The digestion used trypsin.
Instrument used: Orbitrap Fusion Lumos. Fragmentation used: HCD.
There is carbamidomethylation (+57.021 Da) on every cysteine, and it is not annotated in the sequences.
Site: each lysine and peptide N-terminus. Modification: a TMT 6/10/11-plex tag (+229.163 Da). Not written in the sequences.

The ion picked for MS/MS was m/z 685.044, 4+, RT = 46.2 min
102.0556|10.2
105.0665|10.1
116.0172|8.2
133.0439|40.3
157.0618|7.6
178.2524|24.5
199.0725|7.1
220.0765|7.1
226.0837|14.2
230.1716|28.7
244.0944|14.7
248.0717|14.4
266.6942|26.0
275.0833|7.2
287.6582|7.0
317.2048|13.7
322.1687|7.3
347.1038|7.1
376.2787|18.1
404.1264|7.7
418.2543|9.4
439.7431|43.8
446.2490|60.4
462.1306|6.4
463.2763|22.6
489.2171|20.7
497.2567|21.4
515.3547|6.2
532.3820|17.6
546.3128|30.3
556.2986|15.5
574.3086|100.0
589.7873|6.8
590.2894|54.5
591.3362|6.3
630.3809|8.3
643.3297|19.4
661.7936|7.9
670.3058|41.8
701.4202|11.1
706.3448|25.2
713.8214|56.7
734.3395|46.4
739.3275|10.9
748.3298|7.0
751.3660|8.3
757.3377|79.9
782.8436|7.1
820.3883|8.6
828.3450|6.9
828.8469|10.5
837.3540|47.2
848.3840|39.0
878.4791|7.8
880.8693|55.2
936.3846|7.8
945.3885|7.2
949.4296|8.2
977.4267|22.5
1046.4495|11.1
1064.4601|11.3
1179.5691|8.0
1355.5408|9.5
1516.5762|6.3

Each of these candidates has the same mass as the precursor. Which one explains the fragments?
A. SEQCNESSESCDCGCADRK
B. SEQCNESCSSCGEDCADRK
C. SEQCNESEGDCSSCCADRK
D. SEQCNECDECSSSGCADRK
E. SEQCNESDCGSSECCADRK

SEQCNESCSSCGEDCADRK, candidate B. Matching the b and y ions to the spectrum gives 15 for A, 21 for B, 15 for C, 13 for D and 15 for E.

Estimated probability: 99%
Peaks accounted for:
- 102.0556: imm E
- 133.0439: imm C(cam)
- 220.0765: internal SC-CO
- 226.0837: internal NE-H2O
- 230.1716: tag ion
- 244.0944: internal NE
- 248.0717: internal SC
- 266.6942: y2 2+
- 275.0833: internal CN
- 317.2048: b1
- 347.1038: internal CGE
- 376.2787: y1
- 404.1264: internal CNE
- 418.2543: a2
- 439.7431: y5 2+
- 446.2490: b2
- 462.1306: internal CGED
- 497.2567: y6 2+
- 515.3547: y2-NH3
- 532.3820: y2
- 546.3128: a3
- 556.2986: b3-H2O
- 574.3086: b3
- 590.2894: y8 2+
- 630.3809: y3-NH3
- 661.7936: y9-NH3 2+
- 670.3058: y9 2+
- 701.4202: y4-NH3
- 706.3448: a4
- 713.8214: y10 2+
- 734.3395: b4
- 748.3298: y11-H2O 2+
- 757.3377: y11 2+
- 820.3883: a5
- 828.3450: y12-H2O 2+
- 828.8469: y12-NH3 2+
- 837.3540: y12 2+
- 848.3840: b5
- 878.4791: y5
- 880.8693: y13 2+
- 936.3846: y14-H2O 2+
- 945.3885: y14 2+
- 949.4296: a6
- 977.4267: b6
- 1046.4495: b7-H2O
- 1064.4601: b7
- 1179.5691: y8